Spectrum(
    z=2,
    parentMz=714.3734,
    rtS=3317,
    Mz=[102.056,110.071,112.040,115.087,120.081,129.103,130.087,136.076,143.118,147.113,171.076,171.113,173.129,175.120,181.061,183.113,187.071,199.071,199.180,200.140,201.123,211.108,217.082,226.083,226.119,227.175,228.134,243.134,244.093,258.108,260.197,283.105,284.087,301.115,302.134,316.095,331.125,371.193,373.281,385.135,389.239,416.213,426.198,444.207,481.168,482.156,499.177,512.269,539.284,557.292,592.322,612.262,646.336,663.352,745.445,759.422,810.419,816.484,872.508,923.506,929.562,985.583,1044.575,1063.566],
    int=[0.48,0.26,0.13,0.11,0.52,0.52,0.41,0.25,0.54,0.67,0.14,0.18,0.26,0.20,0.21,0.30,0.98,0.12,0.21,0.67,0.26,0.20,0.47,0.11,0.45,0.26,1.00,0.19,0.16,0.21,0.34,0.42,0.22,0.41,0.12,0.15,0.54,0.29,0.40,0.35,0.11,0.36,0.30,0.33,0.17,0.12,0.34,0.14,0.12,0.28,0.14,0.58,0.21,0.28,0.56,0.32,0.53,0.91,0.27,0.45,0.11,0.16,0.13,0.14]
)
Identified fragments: y1 (147.113), y2 (260.197), y3 (373.281), y7 (745.445), y8 (816.484), y9 (929.562), b1 (112.040), b2 (199.071), b4 (385.135), b5 (499.177), b6 (612.262), y1-H2O (129.103), y1-NH3 (130.087), b2-H2O (181.061), b5-H2O (481.168), b5-NH3 (482.156), a2 (171.076), internal-AAD (258.108), internal-GEN-H2O (283.105), internal-GEN (301.115), internal-DSV (302.134), internal-IAAD (371.193), E immonium (102.056)
Assignment: [Gln->pyro-Glu]-QSGENIAADSVLIK
Reliability: very strong
PTMs: cyclisation to pyroglutamate on the N-terminus | Molecular formula: C61H102N16O23 | Error: +1.3 ppm | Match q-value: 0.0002 | Residues whose order the peaks leave open: G3-E4, A8-V11
Further peaks fit a co-eluting peptide: TDNILIIEQIEK, charge 2, m/z 714.90; its peaks: b2 (217.082), b3 (331.125), y3 (389.239), b4 (444.207), b5 (557.292), y5 (646.336), y6 (759.422), y7 (872.508)

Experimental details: Cell pellets lysed in SDS/DTT with heating and sonication, FASP digestion with trypsin, desalted; nanoLC on a 50 cm C18 column with a 90 min gradient; Q Exactive data-dependent top-10 HCD. Sample conditions: organism: Treponema pedis; material: cell pellet. Digestion of the proteins employed trypsin. Acquisition was done on Q Exactive.